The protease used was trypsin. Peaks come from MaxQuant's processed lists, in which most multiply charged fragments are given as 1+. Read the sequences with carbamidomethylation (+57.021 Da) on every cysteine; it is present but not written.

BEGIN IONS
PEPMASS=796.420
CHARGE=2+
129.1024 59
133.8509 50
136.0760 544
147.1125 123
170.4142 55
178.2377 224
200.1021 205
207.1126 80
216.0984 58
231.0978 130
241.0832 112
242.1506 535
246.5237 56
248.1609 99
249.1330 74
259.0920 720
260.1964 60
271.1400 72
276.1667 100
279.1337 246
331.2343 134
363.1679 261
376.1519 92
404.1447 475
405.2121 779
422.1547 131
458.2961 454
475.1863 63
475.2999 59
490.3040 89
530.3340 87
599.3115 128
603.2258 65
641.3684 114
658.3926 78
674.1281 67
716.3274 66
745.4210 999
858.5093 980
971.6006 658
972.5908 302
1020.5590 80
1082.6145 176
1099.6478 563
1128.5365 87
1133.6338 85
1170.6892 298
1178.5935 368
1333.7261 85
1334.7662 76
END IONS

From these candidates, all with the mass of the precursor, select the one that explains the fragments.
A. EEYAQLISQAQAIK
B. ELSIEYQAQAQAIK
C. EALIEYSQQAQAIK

Option A. In terms of matched b and y ions, the counts are 13 for A, 6 for B and 5 for C.

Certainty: confident, 99%
Peak identities:
* 129.1024 = y1-H2O
* 136.0760 = Imm-Y
* 147.1125 = y1
* 200.1021 = internal AQ
* 216.0984 = internal SQ
* 231.0978 = a2
* 241.0832 = b2-H2O
* 242.1506 = internal QL
* 259.0920 = b2
* 260.1964 = y2
* 271.1400 = internal AQA
* 331.2343 = y3
* 363.1679 = internal YAQ
* 404.1447 = b3-H2O
* 422.1547 = b3
* 475.1863 = b4-H2O
* 530.3340 = y5
* 641.3684 = y6-NH3
* 658.3926 = y6
* 716.3274 = b6-H2O
* 745.4210 = y7
* 858.5093 = y8
* 971.6006 = y9
* 1082.6145 = y10-NH3
* 1099.6478 = y10
* 1170.6892 = y11
* 1333.7261 = y12